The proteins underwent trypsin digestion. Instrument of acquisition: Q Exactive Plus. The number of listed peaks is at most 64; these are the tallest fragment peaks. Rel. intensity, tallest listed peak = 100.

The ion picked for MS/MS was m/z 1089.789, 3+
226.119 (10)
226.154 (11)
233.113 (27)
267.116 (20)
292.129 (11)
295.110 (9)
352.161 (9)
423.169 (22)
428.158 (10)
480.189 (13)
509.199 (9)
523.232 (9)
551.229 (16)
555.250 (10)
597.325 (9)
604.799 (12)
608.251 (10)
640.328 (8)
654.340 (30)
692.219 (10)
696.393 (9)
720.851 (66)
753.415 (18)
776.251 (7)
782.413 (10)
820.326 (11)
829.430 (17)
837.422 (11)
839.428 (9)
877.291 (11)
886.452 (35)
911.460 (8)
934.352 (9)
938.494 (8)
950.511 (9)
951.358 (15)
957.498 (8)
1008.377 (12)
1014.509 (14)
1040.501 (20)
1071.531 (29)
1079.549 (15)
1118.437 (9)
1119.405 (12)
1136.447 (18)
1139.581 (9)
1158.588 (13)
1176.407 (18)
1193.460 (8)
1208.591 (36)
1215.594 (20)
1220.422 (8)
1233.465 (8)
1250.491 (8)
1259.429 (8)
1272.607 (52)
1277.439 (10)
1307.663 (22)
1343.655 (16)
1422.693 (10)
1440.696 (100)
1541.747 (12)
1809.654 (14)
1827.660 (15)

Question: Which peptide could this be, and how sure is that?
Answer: MYQGAGPDMGGAGGMDDDTPAGGSGGAGPKIEEVD
Probability: 0.99
Other candidates: none close

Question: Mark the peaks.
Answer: 233.11 [y2 +VD], 829.43 [y7], 886.45 [y8 +G], 957.50 [y9 +A], 1014.51 [y10 +G], 1071.53 [y11 +G], 1215.59 [y13 +GS], 1272.61 [y14 +G], 1343.66 [y15 +A], 1440.70 [y16 +P], 720.85 [y16 2+], 1541.75 [y17 +T], 295.11 [b2 +MY], 423.17 [b3 +Q], 480.19 [b4 +G], 551.23 [b5 +A], 608.25 [b6 +G], 820.33 [b8 +PD], 951.36 [b9 +M], 1136.45 [b12 +GGA], 1193.46 [b13 +G], 1250.49 [b14 +G], 1827.66 [b19], 1422.69 [y16-H2O], 934.35 [b9-NH3], 1118.44 [b12-H2O], 1233.47 [b14-NH3], 1809.65 [b19-H2O], 267.12 [a2], 523.23 [a5], 226.12 [AGP internal], 226.15 [PK internal], 292.13 [YQ internal], 597.33 [PKIEE internal], 696.39 [PKIEEV internal]

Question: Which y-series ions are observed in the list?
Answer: y2, y7, y8, y9, y10, y11, y13, y14, y15, y16 and y17.

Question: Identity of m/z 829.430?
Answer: The annotation at m/z 829.430 is y7, which stands for the last 7 residues (PKIEEVD), charge 1+.